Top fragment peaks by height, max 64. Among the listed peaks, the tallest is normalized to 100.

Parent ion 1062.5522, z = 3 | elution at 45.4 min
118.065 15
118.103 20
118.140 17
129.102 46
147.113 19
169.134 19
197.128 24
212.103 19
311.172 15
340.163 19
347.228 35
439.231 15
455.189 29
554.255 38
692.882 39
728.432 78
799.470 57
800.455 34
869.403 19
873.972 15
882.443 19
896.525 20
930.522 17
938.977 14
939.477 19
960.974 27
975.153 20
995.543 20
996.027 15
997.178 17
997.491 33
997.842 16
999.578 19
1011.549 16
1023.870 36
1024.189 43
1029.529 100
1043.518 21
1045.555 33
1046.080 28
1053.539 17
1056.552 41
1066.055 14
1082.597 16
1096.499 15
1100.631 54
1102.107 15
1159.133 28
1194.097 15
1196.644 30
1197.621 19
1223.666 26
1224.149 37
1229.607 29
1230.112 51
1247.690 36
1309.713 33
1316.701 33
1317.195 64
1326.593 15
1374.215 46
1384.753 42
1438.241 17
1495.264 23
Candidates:
1. VPNQDWENITELFSKHFTSIAPQGVTVK | very high
Mods: none | Theoretical neutral mass: 3184.6193 Da | Matched intensity: 70% | Termini: one end was not made by the enzyme | Order not shown by the fragments: T10-E11, S14-K15, S19-I20, P22-V25, T26-V27
Ion assignments: 129.102 [y(1)-H2O], 147.113 [y(1)], 169.134 [a(2)], 197.128 [b(2)], 212.103 [PN internal], 311.172 [b(3)], 340.163 [PNQ internal], 347.228 [y(3)], 439.231 [b(4)], 455.189 [PNQD internal], 554.255 [b(5)], 692.882 [y(13)^2], 728.432 [y(7)], 799.470 [y(8)], 800.455 [y(15)^2], 873.972 [y(16)^2], 930.522 [y(17)^2], 960.974 [b(16)-H2O^2], 997.178 [y(26)^3], 999.578 [y(10)], 1029.529 [y(27)^3], 1043.518 [b(17)^2], 1045.555 [y(19)^2], 1056.552 [precursor-H2O^3], 1096.499 [b(9)], 1100.631 [y(11)], 1102.107 [y(20)^2], 1159.133 [y(21)^2], 1194.097 [b(20)^2], 1223.666 [y(22)^2], 1229.607 [b(21)^2], 1230.112 [b(21)^2 13C], 1247.690 [y(12)], 1316.701 [y(23)^2], 1317.195 [y(23)^2 13C], 1326.593 [b(11)], 1374.215 [y(24)^2], 1384.753 [y(13)], 1438.241 [y(25)^2], 1495.264 [y(26)^2]

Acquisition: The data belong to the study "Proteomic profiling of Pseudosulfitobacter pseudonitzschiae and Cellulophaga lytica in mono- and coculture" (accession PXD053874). The study covers Cellulophaga lytica and Pseudosulfitobacter pseudonitzschiae. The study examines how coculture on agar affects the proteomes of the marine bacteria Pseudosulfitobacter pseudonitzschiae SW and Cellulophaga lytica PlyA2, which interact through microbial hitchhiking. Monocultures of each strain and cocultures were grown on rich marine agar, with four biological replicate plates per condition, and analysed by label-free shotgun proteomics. Sample details: material: cells from agar colonies; medium: RMAR agar (1.2% agar). Proteolysis was carried out with trypsin. Recorded with HCD fragmentation (instrument: Orbitrap Exploris 480).